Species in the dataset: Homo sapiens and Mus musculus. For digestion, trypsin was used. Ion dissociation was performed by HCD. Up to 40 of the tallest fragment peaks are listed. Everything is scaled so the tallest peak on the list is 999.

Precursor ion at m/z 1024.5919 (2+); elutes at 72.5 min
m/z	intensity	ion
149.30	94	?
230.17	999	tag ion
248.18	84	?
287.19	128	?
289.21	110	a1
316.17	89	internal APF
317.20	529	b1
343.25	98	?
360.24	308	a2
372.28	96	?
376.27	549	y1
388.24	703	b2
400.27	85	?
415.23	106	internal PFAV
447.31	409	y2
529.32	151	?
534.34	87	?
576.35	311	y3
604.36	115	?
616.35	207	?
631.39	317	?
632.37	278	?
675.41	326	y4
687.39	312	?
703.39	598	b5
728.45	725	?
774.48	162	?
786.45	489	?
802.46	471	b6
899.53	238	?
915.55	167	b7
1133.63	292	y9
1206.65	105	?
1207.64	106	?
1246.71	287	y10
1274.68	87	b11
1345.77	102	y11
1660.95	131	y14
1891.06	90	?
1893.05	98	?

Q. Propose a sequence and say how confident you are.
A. (tmt)-SAPFAVIGSNTVVEAK(tmt)
How sure: 0.99